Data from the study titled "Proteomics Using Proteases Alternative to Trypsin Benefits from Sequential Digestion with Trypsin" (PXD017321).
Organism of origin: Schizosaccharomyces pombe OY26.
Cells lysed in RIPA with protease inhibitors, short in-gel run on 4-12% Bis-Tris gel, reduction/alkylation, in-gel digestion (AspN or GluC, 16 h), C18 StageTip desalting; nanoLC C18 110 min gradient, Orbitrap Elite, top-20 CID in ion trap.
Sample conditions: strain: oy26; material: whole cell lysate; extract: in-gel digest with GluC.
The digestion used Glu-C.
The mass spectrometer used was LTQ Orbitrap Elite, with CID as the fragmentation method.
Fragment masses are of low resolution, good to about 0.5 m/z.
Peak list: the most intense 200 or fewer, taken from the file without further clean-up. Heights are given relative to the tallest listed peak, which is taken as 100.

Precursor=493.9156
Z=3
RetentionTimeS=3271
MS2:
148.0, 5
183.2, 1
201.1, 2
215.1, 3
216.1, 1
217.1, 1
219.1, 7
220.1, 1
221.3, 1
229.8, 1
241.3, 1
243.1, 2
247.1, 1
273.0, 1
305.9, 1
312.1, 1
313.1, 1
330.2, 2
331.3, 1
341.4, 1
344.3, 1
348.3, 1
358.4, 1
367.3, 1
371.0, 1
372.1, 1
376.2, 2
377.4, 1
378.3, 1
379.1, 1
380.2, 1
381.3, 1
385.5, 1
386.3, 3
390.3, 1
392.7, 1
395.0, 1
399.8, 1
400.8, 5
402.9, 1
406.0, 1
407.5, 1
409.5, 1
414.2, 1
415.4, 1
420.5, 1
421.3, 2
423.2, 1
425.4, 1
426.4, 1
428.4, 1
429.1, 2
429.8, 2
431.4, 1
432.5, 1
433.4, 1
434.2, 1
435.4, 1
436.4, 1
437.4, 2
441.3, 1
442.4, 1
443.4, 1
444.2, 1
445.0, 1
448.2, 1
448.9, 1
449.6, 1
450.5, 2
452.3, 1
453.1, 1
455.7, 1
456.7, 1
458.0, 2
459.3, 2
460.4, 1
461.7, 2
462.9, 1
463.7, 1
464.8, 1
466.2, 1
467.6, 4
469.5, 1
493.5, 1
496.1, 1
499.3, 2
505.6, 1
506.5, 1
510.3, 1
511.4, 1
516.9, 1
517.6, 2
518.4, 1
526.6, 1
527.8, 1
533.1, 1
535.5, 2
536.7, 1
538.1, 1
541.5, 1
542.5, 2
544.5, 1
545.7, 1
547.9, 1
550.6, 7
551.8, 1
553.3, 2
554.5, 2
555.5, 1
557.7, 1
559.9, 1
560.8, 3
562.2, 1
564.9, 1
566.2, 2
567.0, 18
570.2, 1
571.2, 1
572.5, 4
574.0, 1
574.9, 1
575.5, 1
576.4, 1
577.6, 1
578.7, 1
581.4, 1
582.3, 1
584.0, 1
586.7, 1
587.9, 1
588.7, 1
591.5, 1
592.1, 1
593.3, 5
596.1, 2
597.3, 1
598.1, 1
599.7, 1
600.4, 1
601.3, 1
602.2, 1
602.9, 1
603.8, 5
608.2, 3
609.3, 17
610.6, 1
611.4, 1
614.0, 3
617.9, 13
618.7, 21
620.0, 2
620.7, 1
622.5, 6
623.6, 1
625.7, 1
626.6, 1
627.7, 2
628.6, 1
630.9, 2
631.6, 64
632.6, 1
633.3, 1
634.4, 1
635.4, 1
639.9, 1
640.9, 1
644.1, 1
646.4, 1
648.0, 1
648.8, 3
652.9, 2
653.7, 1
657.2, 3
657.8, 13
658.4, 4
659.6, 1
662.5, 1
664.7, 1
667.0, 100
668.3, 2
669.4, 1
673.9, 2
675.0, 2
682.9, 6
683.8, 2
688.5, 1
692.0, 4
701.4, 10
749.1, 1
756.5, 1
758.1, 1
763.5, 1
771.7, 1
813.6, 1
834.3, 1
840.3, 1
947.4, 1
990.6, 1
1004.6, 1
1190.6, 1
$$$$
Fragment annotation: y1 148.0 | y2 219.1 | b4 386.3 | b5 499.3 | b11^2 567.0 | b6-H2O 609.3 | b12^2 631.6 | b13-H2O^2 657.8 | b13^2 or y6 667.0
Hits:
- AADKLKADYGVEAE (prob. 99%)
PTMs: none
Formula: C64H102N16O24
Bond coverage: 5 of 13
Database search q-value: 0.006
Protein match: Pyruvate dehydrogenase E1 component subunit beta, mitochondrial (pdb1, Q09171)
Protein's organism: Schizosaccharomyces pombe
Observed mass: 1478.725 Da